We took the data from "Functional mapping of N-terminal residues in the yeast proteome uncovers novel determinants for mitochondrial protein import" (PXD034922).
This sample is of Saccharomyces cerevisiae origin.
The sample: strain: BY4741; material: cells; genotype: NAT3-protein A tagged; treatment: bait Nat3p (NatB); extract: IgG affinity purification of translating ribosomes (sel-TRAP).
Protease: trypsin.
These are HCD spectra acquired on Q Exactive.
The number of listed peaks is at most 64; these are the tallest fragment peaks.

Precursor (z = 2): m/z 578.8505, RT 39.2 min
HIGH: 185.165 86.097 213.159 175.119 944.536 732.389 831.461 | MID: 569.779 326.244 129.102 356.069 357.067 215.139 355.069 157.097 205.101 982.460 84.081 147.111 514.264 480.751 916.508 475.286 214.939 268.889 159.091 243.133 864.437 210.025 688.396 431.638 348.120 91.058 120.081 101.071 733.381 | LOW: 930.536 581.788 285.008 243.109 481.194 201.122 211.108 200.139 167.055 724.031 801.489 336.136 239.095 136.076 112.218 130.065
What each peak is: 84.081 (Imm-K-NH3), 86.097 (Imm-L/I), 101.071 (Imm-Q), 129.102 (y1-H2O), 147.111 (y1), 185.165 (a2), 201.122 (internal LS), 213.159 (b2), 326.244 (b3), 475.286 (y4), 732.389 (y6), 831.461 (y7), 944.536 (y8)
Sequences that fit:
  VILVQEQLSK (99%)
Monoisotopic mass: 1155.6863 Da
Error: +0.1 ppm
Backbone bonds with an ion: 5 of 9
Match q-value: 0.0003
Source protein: DNA-directed RNA polymerase III subunit RPC2 (RET1, P22276)
Order not fixed by the main ion series: V1-I2, Q5-E6, Q7-S9